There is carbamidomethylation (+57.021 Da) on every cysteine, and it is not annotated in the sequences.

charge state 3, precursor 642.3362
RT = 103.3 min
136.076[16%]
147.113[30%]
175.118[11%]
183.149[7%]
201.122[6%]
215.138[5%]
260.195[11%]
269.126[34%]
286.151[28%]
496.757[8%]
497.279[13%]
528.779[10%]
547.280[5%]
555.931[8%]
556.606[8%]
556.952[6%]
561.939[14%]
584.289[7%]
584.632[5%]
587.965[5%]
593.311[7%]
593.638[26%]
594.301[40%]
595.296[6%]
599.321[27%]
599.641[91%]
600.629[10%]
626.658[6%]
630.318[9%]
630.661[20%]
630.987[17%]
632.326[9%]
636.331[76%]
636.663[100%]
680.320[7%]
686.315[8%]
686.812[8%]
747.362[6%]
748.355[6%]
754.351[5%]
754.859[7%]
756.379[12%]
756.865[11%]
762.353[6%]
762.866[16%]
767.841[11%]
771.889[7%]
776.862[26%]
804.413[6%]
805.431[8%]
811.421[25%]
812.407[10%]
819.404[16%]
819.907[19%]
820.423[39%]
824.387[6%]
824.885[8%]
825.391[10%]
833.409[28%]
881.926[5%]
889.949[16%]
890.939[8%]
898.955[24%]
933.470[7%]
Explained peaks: none
Peptide matches: no peptide assigned
Precursor neutral mass: 1923.987 Da

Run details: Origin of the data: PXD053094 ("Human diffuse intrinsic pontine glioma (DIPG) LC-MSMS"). Sample from Homo sapiens. Conditions of this sample: material: anti-Flag immunoprecipitate from whole-cell lysate; extract: Flag affinity pull-down, SDS-PAGE gel bands. The protein sample was treated with trypsin for digestion. MS2 spectra: HCD, acquired on Q Exactive HF.